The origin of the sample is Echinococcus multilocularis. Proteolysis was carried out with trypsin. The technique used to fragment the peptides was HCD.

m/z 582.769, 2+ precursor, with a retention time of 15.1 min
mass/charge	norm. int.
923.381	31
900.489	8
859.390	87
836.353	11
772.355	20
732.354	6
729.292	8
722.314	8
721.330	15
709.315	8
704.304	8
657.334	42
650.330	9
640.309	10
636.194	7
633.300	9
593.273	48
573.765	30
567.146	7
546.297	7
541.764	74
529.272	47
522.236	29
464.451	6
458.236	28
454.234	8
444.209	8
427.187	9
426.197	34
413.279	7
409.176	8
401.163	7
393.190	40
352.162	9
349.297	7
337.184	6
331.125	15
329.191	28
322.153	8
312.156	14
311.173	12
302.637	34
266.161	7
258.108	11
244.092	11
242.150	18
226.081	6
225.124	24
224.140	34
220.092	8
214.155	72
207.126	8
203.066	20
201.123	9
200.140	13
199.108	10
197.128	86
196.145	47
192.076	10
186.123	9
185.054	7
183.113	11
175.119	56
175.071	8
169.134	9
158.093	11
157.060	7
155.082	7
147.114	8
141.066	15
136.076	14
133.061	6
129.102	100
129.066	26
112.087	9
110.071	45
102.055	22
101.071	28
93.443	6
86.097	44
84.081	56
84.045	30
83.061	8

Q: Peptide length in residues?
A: It contains 10 residues.

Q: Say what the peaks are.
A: 84.045 E-18 immonium | 86.097 L/I immonium | 101.071 a1 | 102.055 E immonium | 112.087 R-17 immonium | 158.093 y1-17 | 175.119 y1 | 214.155 a2 | 224.140 b2-18 | 225.124 b2-17 | 242.150 b2 | 311.173 b3-18 | 312.156 b3-17 | 322.153 y2 | 329.191 y3-64 | 331.125 int(SDQ) | 352.162 y6-18^2+ | 393.190 y3 | 426.197 b4-18 | 427.187 b4-17 | 444.209 b4 | 458.236 y4-64 | 522.236 y4 | 529.272 y5-64 | 573.765 prec-18^2+ | 593.273 y5 | 657.334 y6-64 | 704.304 y6-17 | 721.330 y6 | 772.355 b7 | 836.353 y7 | 859.390 y8-64 | 923.381 y8

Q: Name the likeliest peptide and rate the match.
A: QLSDQAEAM[Oxidation]R, confident, 99%

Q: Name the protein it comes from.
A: Ribosomal protein L19 (EmuJ_000772100, A0A068YD60), residues 154 to 163 (other genes whose proteins hold it: 1).

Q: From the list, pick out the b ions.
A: b2, b4 and b7.